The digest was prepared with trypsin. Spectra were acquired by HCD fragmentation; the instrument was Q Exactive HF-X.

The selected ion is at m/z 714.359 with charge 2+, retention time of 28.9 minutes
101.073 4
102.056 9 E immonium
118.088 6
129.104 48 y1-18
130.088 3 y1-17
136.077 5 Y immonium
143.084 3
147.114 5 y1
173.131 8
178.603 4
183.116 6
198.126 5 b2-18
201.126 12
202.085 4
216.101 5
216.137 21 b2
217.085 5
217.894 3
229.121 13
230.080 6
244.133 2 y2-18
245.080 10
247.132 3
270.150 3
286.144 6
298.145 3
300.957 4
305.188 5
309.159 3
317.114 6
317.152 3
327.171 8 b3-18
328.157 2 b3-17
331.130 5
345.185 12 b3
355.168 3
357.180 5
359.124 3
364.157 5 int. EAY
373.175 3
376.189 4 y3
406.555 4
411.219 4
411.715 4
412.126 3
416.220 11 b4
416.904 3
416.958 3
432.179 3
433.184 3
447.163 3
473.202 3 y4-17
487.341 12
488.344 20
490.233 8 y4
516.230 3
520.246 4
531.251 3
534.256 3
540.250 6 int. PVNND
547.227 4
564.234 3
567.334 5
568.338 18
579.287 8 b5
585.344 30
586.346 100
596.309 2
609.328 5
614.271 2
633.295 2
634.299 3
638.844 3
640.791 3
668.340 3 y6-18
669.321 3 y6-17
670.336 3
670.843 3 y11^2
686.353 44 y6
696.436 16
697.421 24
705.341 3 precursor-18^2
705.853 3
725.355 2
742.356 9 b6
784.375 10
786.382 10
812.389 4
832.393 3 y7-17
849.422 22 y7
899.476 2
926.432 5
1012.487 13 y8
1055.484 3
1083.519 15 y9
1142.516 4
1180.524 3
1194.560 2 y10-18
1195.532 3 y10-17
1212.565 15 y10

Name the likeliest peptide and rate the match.
SKEAYYPVNNDK (fairly confident)